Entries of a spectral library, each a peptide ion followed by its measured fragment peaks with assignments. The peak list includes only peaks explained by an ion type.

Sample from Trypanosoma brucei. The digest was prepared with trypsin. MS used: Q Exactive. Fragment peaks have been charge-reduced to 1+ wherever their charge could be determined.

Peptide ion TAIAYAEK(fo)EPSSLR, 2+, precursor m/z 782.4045
<peaks>
> 136.076/51% [Y immonium]
> 145.097/14% [a2+]
> 173.092/53% [b2+]
> 175.118/10% [y1+]
> 185.129/3% [int. AI]
> 201.122/5% [int. SL]
> 207.113/5% [int. AY-CO]
> 235.107/10% [int. AY]
> 286.176/46% [b3+]
> 339.204/5% [b4-H2O+]
> 357.214/8% [b4+]
> 559.321/65% [y5+]
> 688.360/17% [y6+]
> 844.451/33% [y7+]
> 973.497/49% [y8+]
> 1044.531/100% [y9+]
> 1207.592/76% [y10+]
> 1278.632/49% [y11+]
</peaks>
Probability: 90%